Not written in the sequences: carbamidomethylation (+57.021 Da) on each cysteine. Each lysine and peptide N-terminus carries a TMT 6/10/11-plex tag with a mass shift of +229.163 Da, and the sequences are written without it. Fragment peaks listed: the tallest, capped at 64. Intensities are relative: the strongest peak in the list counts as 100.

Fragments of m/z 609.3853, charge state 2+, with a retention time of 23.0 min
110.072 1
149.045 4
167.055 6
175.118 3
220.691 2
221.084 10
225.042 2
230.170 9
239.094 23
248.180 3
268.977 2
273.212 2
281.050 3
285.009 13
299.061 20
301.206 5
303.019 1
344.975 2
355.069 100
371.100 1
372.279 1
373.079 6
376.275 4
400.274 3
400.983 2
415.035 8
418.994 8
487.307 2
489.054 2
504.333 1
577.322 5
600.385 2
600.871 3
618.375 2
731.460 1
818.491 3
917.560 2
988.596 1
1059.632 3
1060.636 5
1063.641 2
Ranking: {"AVSLNQK": "90%"}
Mods: only the fixed ones | Molecular formula: C48[13C]8H98N12[15N]2O15 | Backbone bonds with an ion: 6 of 6 | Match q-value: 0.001 | Protein match: Thiol peroxidase (E8L03_05080, A0ABX6NCN0) | Species: Oceanidesulfovibrio marinus | Neutral mass: 1216.756 Da | Termini: one end was not made by the enzyme | Residues the ladder does not order: none
Fragment ions: cleaved tag at 230.170 | a1 at 273.212 | b1 at 301.206 | a2 at 372.279 | y1 at 376.275 | b2 at 400.274 | b3 at 487.307 | y2 at 504.333 | b4 at 600.385 | p-NH3 2+ at 600.871 | y3 at 618.375 | y4 at 731.460 | y5 at 818.491 | y6 at 917.560

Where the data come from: Source organism: Oceanidesulfovibrio marinus. The protein sample was treated with trypsin for digestion. The measurements used Q Exactive Plus as the mass spectrometer and HCD for fragmentation.